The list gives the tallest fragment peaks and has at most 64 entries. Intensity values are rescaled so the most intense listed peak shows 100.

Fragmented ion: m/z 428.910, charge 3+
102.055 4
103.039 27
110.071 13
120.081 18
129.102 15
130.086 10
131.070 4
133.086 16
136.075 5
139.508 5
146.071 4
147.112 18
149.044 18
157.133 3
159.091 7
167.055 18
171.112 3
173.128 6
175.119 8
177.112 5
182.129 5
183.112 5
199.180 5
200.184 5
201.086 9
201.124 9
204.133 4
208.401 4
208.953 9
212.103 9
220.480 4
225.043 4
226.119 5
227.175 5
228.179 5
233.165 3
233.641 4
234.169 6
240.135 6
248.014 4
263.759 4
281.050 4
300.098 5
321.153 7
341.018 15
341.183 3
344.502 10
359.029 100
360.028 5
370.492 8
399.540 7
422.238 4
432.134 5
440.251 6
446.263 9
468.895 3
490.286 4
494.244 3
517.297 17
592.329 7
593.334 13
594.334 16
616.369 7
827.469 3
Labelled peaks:
147.112,y1 +K
446.263,y4 +EAV
517.297,y5 +A
616.369,y6 +V
827.469,y8 +PN
593.334,y12^2
130.086,y1-17
240.135,b3-18
440.251,b5-18
129.102,a2
102.055,imm E
Best match: VGTVTPNVAEAVK (firm, 98%)
Chemical formula: C56H97N15O19
Explained intensity: 19%
Bond coverage: 6 of 12
Order not shown by the fragments: G2-T5, P6-N7, E10-V12

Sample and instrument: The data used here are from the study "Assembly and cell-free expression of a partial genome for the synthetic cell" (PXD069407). The protease used was trypsin. The peptides were measured on Q Exactive.